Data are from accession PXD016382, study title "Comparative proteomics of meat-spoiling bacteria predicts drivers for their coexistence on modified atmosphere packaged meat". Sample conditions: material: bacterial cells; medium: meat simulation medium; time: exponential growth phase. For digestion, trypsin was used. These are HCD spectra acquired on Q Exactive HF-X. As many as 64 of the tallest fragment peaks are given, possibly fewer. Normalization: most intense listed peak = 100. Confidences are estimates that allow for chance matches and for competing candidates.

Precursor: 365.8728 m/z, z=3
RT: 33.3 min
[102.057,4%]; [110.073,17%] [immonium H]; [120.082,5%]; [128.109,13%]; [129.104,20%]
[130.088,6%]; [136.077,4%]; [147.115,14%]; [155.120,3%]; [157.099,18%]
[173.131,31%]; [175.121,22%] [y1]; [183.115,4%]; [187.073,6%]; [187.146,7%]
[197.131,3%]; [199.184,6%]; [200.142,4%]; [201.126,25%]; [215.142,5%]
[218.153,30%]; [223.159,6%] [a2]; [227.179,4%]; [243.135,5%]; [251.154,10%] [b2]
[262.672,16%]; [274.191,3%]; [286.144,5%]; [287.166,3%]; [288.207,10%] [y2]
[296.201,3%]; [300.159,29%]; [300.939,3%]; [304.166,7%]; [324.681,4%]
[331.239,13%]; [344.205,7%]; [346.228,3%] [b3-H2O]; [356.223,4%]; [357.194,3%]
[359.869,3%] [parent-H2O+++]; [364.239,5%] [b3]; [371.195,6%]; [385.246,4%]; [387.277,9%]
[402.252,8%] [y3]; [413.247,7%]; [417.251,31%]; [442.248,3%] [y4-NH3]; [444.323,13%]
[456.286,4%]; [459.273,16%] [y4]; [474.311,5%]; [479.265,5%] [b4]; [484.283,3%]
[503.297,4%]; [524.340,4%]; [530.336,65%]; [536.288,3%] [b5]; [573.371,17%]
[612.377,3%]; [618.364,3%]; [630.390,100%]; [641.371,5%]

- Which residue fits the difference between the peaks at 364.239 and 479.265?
  The gap amounts to 115.026; the matching residue is aspartate (D) at residue mass 115.027.

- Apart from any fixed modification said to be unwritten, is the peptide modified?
  No.

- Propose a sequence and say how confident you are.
  HLIDGTGNLR (confidence 99%)

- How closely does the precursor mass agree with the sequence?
  We calculate m/z 365.8684, so the error is +12.1 ppm.

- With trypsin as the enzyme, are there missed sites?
  No missed sites.